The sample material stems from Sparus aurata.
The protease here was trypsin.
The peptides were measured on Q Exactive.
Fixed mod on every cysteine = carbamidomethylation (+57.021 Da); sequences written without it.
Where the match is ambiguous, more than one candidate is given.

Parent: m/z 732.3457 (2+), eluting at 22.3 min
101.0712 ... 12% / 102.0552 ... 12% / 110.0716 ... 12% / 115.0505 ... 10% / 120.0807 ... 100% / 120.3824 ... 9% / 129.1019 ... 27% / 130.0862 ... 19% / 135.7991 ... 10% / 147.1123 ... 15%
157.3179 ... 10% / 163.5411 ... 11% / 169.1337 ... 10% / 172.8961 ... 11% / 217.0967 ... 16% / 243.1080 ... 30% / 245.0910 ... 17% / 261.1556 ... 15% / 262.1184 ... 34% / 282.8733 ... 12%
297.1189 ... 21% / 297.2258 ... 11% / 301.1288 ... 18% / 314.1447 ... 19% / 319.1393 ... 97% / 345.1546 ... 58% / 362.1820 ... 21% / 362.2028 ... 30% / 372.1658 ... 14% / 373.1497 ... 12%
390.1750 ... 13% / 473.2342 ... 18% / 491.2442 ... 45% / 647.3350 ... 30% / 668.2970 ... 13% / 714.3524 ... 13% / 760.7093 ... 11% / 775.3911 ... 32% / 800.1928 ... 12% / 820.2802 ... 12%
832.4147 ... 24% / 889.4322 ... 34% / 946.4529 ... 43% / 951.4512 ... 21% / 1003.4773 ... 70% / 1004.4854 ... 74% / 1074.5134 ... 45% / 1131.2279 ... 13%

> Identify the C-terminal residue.
Lysine, symbol K.

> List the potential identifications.
FNGAAGGGGGAGVETGGK (99%)

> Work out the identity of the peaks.
147.1123 [y1]; 261.1556 [y3]; 362.2028 [y4]; 491.2442 [y5]; 647.3350 [y7]; 775.3911 [y9]; 832.4147 [y10]; 889.4322 [y11]; 946.4529 [y12]; 1003.4773 [y13]; 1074.5134 [y14]; 262.1184 [b2]; 319.1393 [b3]; 390.1750 [b4]; 129.1019 [y1-H2O]; 130.0862 [y1-NH3]; 473.2342 [y5-H2O]; 245.0910 [b2-NH3]; 301.1288 [b3-H2O]; 372.1658 [b4-H2O]; 373.1497 [b4-NH3]; 362.1820 [a4]; 115.0505 [int(GG)]; 243.1080 [int(NGA)]; 314.1447 [int(NGAA)]; 102.0552 [immonium E]; 120.0807 [immonium F]; 1004.4854 [y13 M+1]

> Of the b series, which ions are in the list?
b2, b3 and b4.

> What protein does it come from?
Aly/REF export factor (ALYREF, A0A671YM08), residues 101 to 118.

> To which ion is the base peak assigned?
The peak at m/z 120.0807 comes from immonium F, that is, the immonium ion of phenylalanine.

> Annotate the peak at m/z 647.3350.
The peak at m/z 647.3350 is y7: the last 7 residues (GVETGGK), charge 1+.